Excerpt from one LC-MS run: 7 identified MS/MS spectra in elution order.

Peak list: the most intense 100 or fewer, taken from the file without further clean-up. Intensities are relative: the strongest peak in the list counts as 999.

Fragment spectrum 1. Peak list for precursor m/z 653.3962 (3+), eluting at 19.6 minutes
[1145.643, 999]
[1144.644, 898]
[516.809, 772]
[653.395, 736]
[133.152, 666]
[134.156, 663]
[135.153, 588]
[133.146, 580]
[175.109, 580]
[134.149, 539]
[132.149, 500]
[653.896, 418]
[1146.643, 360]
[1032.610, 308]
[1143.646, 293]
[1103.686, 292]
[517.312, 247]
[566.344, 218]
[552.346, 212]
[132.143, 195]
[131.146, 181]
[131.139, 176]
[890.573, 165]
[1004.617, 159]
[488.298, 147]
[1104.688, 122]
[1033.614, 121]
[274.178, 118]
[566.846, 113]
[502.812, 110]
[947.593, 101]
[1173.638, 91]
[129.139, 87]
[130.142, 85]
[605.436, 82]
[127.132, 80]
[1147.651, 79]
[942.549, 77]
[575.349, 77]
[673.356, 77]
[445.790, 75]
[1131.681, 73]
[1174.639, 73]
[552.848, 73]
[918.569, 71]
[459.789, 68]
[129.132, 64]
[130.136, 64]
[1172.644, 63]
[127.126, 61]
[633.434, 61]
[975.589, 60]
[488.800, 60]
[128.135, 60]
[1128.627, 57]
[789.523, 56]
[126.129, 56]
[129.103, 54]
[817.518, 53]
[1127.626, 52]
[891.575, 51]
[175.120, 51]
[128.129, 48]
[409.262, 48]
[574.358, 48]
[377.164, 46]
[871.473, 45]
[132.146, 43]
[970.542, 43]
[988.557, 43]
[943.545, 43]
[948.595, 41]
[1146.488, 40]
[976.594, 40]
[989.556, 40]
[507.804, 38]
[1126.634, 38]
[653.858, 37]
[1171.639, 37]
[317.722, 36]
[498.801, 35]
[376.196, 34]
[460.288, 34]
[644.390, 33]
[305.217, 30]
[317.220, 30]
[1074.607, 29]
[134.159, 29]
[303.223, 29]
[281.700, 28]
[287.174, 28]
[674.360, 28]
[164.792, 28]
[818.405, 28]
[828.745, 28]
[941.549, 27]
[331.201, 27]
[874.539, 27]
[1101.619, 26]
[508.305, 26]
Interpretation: [TMTpro]-IVQATTLLTM[Oxidation]DK[TMTpro] [good]
Modifications: a TMTpro tag on the N-terminus, oxidation on M10 and a TMTpro tag on K12 | Precursor mass error: +12.9 ppm | Bond coverage: 3 of 11 | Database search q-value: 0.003 | Protein's organism: Mus musculus | Residues whose order the peaks leave open: I1-T5, L7-M10, D11-K12
Interpreted peaks:
| m/z | ion |
|---|---|
| 126.129 | reporter ion |
| 127.126 | reporter ion |
| 127.132 | reporter ion |
| 128.129 | reporter ion |
| 128.135 | reporter ion |
| 129.132 | reporter ion |
| 129.139 | reporter ion |
| 130.136 | reporter ion |
| 130.142 | reporter ion |
| 131.139 | reporter ion |
| 131.146 | reporter ion |
| 132.143 | reporter ion |
| 132.146 | reporter ion |
| 132.149 | reporter ion |
| 133.146 | reporter ion |
| 133.152 | reporter ion |
| 134.149 | reporter ion |
| 134.156 | reporter ion |
| 134.159 | reporter ion |
| 135.153 | reporter ion |
| 305.217 | whole tag |
| 566.344 | y2 |
| 817.518 | b5 |
| 918.569 | b6 |
| 976.594 | y6-CH4SO |

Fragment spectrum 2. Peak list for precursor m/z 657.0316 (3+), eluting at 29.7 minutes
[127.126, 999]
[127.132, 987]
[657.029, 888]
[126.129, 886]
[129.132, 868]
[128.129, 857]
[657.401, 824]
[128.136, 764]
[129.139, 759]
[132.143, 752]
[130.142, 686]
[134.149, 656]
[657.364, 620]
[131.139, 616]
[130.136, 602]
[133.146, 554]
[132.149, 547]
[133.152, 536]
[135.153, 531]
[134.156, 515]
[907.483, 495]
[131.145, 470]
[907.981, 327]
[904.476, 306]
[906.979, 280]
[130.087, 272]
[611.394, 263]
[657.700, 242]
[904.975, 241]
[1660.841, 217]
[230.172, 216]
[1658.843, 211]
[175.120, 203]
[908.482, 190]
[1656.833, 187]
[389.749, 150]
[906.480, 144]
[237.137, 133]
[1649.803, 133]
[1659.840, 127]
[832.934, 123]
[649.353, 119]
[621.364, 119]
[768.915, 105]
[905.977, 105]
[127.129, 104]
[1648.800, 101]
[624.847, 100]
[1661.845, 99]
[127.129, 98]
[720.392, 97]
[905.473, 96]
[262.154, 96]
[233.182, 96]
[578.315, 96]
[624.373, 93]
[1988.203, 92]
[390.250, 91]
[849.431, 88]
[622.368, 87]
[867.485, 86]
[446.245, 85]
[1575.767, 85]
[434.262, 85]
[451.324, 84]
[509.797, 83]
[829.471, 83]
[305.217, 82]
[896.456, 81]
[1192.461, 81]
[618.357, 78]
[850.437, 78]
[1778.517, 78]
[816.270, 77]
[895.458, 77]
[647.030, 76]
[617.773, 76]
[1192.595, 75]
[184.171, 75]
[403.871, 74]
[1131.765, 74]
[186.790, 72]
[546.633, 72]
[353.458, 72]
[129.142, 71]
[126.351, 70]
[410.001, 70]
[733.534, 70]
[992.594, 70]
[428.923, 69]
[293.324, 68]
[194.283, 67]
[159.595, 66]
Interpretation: [TMTpro]-ESGAAEQVDNK[TMTpro]GR [good]
Modifications: a TMTpro tag on the N-terminus and a TMTpro tag on K11 | Precursor mass error: +10.6 ppm | Bond coverage: 8 of 12 | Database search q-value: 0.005 | Protein's organism: Mus musculus | Residues whose order the peaks leave open: S2-G3, V8-D9, N10-G12
Interpreted peaks:
| m/z | ion |
|---|---|
| 126.129 | reporter ion |
| 127.126 | reporter ion |
| 127.129 | reporter ion |
| 127.129 | reporter ion |
| 127.132 | reporter ion |
| 128.129 | reporter ion |
| 128.136 | reporter ion |
| 129.132 | reporter ion |
| 129.139 | reporter ion |
| 129.142 | reporter ion |
| 130.136 | reporter ion |
| 130.142 | reporter ion |
| 131.139 | reporter ion |
| 131.145 | reporter ion |
| 132.143 | reporter ion |
| 132.149 | reporter ion |
| 133.146 | reporter ion |
| 133.152 | reporter ion |
| 134.149 | reporter ion |
| 134.156 | reporter ion |
| 135.153 | reporter ion |
| 175.120 | y1 |
| 305.217 | whole tag |
| 389.749 | y4²⁺ |
| 390.250 | y4²⁺ M+1 |
| 434.262 | b1 |
| 578.315 | b3 |
| 649.353 | b4 |
| 657.029 | p³⁺ |
| 657.364 | p³⁺ M+1 |
| 657.700 | p³⁺ M+2 |
| 720.392 | b5 |
| 849.431 | b6 |
| 850.437 | b6 M+1 |
| 992.594 | y6 |

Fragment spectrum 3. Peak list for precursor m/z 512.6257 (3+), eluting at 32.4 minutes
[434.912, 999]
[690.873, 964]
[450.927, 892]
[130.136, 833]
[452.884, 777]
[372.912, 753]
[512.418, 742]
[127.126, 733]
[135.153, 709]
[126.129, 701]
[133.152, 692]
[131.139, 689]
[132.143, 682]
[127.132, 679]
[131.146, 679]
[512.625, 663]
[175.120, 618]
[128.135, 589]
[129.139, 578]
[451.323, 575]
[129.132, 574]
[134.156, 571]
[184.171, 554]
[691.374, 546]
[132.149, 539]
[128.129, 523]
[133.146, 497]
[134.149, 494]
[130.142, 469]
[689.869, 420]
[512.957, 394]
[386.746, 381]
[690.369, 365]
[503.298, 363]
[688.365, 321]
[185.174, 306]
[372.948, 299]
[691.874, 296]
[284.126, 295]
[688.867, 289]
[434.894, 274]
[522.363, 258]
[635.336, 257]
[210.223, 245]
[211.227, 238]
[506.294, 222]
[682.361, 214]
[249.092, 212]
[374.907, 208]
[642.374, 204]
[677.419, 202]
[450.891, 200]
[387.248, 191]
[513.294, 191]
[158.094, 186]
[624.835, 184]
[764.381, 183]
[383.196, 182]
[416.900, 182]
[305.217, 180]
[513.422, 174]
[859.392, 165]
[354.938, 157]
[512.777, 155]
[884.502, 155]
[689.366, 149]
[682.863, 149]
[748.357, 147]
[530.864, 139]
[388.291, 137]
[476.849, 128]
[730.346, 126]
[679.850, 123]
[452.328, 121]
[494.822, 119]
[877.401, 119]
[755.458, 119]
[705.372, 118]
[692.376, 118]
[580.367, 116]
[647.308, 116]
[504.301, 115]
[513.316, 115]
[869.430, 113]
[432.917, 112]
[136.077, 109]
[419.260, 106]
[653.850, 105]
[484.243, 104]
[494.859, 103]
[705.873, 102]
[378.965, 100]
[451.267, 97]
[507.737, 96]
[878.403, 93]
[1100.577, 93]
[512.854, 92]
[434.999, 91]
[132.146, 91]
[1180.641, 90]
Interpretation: [TMTpro]-NSEELRSQIR [firm]
Modifications: a TMTpro tag on the N-terminus | Precursor mass error: +10.7 ppm | Bond coverage: 7 of 9 | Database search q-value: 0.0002 | Protein's organism: Mus musculus | Residues whose order the peaks leave open: L5-R6, S7-Q8
Interpreted peaks:
| m/z | ion |
|---|---|
| 126.129 | reporter ion |
| 127.126 | reporter ion |
| 127.132 | reporter ion |
| 128.129 | reporter ion |
| 128.135 | reporter ion |
| 129.132 | reporter ion |
| 129.139 | reporter ion |
| 130.136 | reporter ion |
| 130.142 | reporter ion |
| 131.139 | reporter ion |
| 131.146 | reporter ion |
| 132.143 | reporter ion |
| 132.146 | reporter ion |
| 132.149 | reporter ion |
| 133.146 | reporter ion |
| 133.152 | reporter ion |
| 134.149 | reporter ion |
| 134.156 | reporter ion |
| 135.153 | reporter ion |
| 158.094 | y1-NH3 |
| 175.120 | y1 |
| 305.217 | whole tag |
| 386.746 | y6²⁺ |
| 387.248 | y6²⁺ M+1 |
| 419.260 | b1 |
| 451.267 | y7²⁺ |
| 503.298 | y4 |
| 504.301 | y4 M+1 |
| 506.294 | b2 |
| 512.625 | p³⁺ |
| 512.957 | p³⁺ M+1 |
| 513.294 | p³⁺ M+2 |
| 624.835 | b8²⁺ |
| 635.336 | b3 |
| 642.374 | y5-NH3 |
| 755.458 | y6-NH3 |
| 764.381 | b4 |
| 884.502 | y7-NH3 |
| 1100.577 | y9-NH3 |

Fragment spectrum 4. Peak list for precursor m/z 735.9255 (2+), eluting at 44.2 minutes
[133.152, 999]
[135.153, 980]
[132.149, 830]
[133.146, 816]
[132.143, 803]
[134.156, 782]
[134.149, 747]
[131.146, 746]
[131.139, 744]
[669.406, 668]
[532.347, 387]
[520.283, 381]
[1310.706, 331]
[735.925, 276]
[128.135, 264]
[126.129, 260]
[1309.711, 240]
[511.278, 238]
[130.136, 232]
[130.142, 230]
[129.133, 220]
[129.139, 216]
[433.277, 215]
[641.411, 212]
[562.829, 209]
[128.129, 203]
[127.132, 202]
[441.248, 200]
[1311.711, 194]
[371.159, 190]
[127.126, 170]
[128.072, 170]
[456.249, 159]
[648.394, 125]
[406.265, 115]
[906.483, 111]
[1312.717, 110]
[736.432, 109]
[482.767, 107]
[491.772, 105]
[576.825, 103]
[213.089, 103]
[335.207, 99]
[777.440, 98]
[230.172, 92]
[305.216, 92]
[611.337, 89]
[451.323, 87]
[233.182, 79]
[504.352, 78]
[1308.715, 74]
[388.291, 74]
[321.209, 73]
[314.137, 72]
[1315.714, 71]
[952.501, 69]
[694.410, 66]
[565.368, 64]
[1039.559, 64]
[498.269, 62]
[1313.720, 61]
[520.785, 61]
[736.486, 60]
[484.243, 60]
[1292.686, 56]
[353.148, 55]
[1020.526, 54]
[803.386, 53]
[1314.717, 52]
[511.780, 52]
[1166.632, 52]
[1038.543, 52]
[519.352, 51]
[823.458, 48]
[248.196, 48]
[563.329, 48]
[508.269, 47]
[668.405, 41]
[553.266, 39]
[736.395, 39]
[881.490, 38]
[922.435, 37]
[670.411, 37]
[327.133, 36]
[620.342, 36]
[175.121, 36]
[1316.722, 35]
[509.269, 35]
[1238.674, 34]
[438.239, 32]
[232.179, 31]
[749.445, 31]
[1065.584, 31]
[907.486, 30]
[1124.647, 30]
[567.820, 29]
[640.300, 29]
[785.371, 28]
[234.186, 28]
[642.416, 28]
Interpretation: [TMTpro]-TIEEENK[TMTpro] [good]
Modifications: a TMTpro tag on the N-terminus and a TMTpro tag on K7 | Precursor mass error: +9.6 ppm | Bond coverage: 6 of 6 | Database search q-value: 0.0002 | Residues whose order the peaks leave open: none
Interpreted peaks:
| m/z | ion |
|---|---|
| 126.129 | reporter ion |
| 127.126 | reporter ion |
| 127.132 | reporter ion |
| 128.129 | reporter ion |
| 128.135 | reporter ion |
| 129.133 | reporter ion |
| 129.139 | reporter ion |
| 130.136 | reporter ion |
| 130.142 | reporter ion |
| 131.139 | reporter ion |
| 131.146 | reporter ion |
| 132.143 | reporter ion |
| 132.149 | reporter ion |
| 133.146 | reporter ion |
| 133.152 | reporter ion |
| 134.149 | reporter ion |
| 134.156 | reporter ion |
| 135.153 | reporter ion |
| 305.216 | whole tag |
| 406.265 | b1 |
| 451.323 | y1 |
| 519.352 | b2 |
| 565.368 | y2 |
| 648.394 | b3 |
| 694.410 | y3 |
| 735.925 | p²⁺ |
| 736.432 | p²⁺ M+1 |
| 749.445 | a4 |
| 777.440 | b4 |
| 823.458 | y4 |
| 906.483 | b5 |
| 907.486 | b5 M+1 |
| 952.501 | y5 |
| 1020.526 | b6 |
| 1065.584 | y6 |

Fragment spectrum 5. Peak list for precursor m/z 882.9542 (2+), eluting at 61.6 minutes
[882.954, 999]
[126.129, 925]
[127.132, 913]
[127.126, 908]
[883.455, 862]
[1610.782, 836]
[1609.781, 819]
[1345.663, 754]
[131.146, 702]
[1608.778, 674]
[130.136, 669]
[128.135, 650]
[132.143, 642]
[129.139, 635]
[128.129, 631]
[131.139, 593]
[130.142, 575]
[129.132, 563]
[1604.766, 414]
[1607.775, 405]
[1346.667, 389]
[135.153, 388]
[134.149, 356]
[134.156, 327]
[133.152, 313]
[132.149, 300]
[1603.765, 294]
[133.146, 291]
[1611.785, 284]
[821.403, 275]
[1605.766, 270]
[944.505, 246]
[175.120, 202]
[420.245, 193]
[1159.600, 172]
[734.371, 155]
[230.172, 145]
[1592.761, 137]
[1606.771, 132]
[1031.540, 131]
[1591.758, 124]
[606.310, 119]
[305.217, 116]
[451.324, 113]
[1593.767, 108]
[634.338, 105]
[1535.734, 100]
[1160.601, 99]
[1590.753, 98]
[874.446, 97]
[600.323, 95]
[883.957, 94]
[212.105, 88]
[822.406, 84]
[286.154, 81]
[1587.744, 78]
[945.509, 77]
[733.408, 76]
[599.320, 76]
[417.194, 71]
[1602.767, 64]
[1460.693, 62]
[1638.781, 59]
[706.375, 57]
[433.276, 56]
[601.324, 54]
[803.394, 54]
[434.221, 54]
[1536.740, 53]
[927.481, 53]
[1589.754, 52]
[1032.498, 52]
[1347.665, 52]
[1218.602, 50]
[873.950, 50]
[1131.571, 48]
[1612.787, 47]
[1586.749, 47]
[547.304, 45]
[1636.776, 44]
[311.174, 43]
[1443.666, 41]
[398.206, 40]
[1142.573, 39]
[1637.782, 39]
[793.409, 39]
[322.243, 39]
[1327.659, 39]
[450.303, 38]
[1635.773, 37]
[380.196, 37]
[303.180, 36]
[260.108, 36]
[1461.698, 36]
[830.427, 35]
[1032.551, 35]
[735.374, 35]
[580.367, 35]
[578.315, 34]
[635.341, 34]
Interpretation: [TMTpro]-DGEQSPNVSLMQR [firm]
Modifications: a TMTpro tag on the N-terminus | Precursor mass error: +8.0 ppm | Bond coverage: 10 of 12 | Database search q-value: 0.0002 | Protein's organism: Mus musculus | Residues whose order the peaks leave open: G2-E3, P6-N7
Interpreted peaks:
| m/z | ion |
|---|---|
| 126.129 | reporter ion |
| 127.126 | reporter ion |
| 127.132 | reporter ion |
| 128.129 | reporter ion |
| 128.135 | reporter ion |
| 129.132 | reporter ion |
| 129.139 | reporter ion |
| 130.136 | reporter ion |
| 130.142 | reporter ion |
| 131.139 | reporter ion |
| 131.146 | reporter ion |
| 132.143 | reporter ion |
| 132.149 | reporter ion |
| 133.146 | reporter ion |
| 133.152 | reporter ion |
| 134.149 | reporter ion |
| 134.156 | reporter ion |
| 135.153 | reporter ion |
| 175.120 | y1 |
| 212.105 | int. PN |
| 260.108 | int. MQ |
| 286.154 | y2-NH3 |
| 303.180 | y2 |
| 305.217 | whole tag |
| 311.174 | int. PNV |
| 398.206 | int. SPNV |
| 417.194 | y3-NH3 |
| 420.245 | b1 |
| 434.221 | y3 |
| 547.304 | y4 |
| 578.315 | a3 |
| 606.310 | b3 |
| 634.338 | y5 |
| 635.341 | y5 M+1 |
| 706.375 | a4 |
| 733.408 | y6 |
| 734.371 | b4 |
| 735.374 | b4 M+1 |
| 793.409 | a5 |
| 803.394 | b5-H2O |
| 821.403 | b5 |
| 822.406 | b5 M+1 |
| 830.427 | y7-NH3 |
| 873.950 | p-H2O²⁺ |
| 874.446 | p-NH3²⁺ |
| 882.954 | p²⁺ |
| 883.455 | p²⁺ M+1 |
| 883.957 | p²⁺ M+2 |
| 927.481 | y8-NH3 |
| 944.505 | y8 |
| 945.509 | y8 M+1 |
| 1031.540 | y9 |
| 1032.498 | b7 |
| 1032.551 | y9 M+1 |
| 1131.571 | b8 |
| 1142.573 | y10-NH3 |
| 1159.600 | y10 |
| 1160.601 | y10 M+1 |
| 1218.602 | b9 |
| 1327.659 | y12-H2O |
| 1345.663 | y12 |
| 1346.667 | y12 M+1 |
| 1347.665 | y12 M+2 |

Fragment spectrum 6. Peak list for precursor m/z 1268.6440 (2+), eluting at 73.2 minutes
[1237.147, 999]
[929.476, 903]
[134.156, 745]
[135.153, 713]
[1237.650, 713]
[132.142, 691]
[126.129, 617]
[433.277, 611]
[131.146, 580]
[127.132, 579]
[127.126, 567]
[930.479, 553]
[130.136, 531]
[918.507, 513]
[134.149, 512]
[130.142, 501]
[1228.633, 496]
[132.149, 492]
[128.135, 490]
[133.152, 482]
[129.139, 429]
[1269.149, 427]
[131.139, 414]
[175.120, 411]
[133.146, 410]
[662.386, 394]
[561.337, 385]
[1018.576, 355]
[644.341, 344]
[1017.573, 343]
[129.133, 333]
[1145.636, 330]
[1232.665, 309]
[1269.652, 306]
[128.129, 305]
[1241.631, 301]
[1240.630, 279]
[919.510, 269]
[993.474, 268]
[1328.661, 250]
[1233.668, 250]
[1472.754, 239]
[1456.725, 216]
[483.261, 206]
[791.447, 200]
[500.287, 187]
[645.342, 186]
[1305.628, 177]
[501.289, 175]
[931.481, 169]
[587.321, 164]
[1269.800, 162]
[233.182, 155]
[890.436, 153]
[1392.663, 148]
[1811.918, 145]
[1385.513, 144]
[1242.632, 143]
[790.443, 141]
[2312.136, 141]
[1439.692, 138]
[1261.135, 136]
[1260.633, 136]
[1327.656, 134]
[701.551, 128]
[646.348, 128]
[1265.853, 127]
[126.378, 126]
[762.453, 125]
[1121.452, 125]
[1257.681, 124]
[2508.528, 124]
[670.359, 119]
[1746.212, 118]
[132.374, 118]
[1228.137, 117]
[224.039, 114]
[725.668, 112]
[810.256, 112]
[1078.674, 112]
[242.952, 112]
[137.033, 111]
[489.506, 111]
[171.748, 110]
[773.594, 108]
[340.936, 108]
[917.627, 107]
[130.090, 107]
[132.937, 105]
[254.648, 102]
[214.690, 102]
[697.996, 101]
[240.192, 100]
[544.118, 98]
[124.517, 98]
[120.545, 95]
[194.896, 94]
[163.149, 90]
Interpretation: [TMTpro]-QQTQQVQSPVDSATM[Oxidation]SPVER [firm]
Modifications: a TMTpro tag on the N-terminus and oxidation on M15 | Precursor mass error: +6.9 ppm | Bond coverage: 12 of 19 | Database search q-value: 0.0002 | Protein's organism: Mus musculus | Residues whose order the peaks leave open: P9-D11, S12-M15, P17-E19
Interpreted peaks:
| m/z | ion |
|---|---|
| 126.129 | reporter ion |
| 127.126 | reporter ion |
| 127.132 | reporter ion |
| 128.129 | reporter ion |
| 128.135 | reporter ion |
| 129.133 | reporter ion |
| 129.139 | reporter ion |
| 130.136 | reporter ion |
| 130.142 | reporter ion |
| 131.139 | reporter ion |
| 131.146 | reporter ion |
| 132.142 | reporter ion |
| 132.149 | reporter ion |
| 133.146 | reporter ion |
| 133.152 | reporter ion |
| 134.149 | reporter ion |
| 134.156 | reporter ion |
| 135.153 | reporter ion |
| 175.120 | y1 |
| 433.277 | b1 |
| 483.261 | y4-NH3 |
| 500.287 | y4 |
| 561.337 | b2 |
| 587.321 | y5 |
| 662.386 | b3 |
| 670.359 | y6-CH4SO |
| 762.453 | a4 |
| 790.443 | b4 |
| 918.507 | b5 |
| 919.510 | b5 M+1 |
| 929.476 | y9-CH4SO |
| 930.479 | y9-CH4SO M+1 |
| 931.481 | y9-CH4SO M+2 |
| 993.474 | y9 |
| 1017.573 | b6 |
| 1018.576 | b6 M+1 |
| 1145.636 | b7 |
| 1232.665 | b8 |
| 1233.668 | b8 M+1 |
| 1240.630 | y12-CH4SO |
| 1241.631 | y12-CH4SO M+1 |
| 1242.632 | y12-CH4SO M+2 |
| 1327.656 | y13-CH4SO |

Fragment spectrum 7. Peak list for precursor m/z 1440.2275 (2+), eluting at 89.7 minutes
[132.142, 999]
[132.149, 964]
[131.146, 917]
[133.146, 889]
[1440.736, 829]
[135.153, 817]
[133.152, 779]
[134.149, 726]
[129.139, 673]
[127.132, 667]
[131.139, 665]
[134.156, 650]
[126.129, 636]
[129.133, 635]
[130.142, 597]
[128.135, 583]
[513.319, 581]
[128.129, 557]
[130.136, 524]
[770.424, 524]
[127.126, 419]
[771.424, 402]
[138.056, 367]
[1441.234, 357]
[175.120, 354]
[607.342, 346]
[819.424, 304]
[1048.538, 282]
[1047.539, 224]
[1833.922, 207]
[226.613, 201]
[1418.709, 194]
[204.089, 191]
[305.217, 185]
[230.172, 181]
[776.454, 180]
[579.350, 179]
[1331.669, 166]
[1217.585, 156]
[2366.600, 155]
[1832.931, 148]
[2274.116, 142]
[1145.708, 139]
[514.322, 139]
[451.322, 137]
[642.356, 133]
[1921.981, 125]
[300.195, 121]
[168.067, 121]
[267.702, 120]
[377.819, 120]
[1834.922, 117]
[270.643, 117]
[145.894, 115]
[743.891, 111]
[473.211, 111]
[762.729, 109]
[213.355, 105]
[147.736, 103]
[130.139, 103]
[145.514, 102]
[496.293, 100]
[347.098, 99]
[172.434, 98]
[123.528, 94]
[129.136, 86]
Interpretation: [TMTpro]-TNSPDLDSQSLSLSSGTDQEPLQR [good]
Modifications: a TMTpro tag on the N-terminus | Precursor mass error: +10.0 ppm | Bond coverage: 8 of 23 | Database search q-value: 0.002 | Protein's organism: Mus musculus | Residues whose order the peaks leave open: T1-S3, P4-D5, L6-D7, S8-L13, S14-D18, P21-Q23
Interpreted peaks:
| m/z | ion |
|---|---|
| 126.129 | reporter ion |
| 127.126 | reporter ion |
| 127.132 | reporter ion |
| 128.129 | reporter ion |
| 128.135 | reporter ion |
| 129.133 | reporter ion |
| 129.136 | reporter ion |
| 129.139 | reporter ion |
| 130.136 | reporter ion |
| 130.139 | reporter ion |
| 130.142 | reporter ion |
| 131.139 | reporter ion |
| 131.146 | reporter ion |
| 132.142 | reporter ion |
| 132.149 | reporter ion |
| 133.146 | reporter ion |
| 133.152 | reporter ion |
| 134.149 | reporter ion |
| 134.156 | reporter ion |
| 135.153 | reporter ion |
| 175.120 | y1 |
| 305.217 | whole tag |
| 496.293 | y4-NH3 |
| 513.319 | y4 |
| 514.322 | y4 M+1 |
| 579.350 | a3 |
| 607.342 | b3 |
| 642.356 | y5 |
| 770.424 | y6 |
| 771.424 | y6 M+1 |
| 819.424 | b5 |
| 1047.539 | b7 |
| 1048.538 | b7 M+1 |
| 1217.585 | y11 |

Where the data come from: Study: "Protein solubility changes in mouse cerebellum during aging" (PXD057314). Species sampled: Mus musculus. Experimental condition: run type: fraction series; material: cerebellum; fraction: 42. Digestion: trypsin. Recorded with HCD fragmentation (instrument: Orbitrap Exploris 480).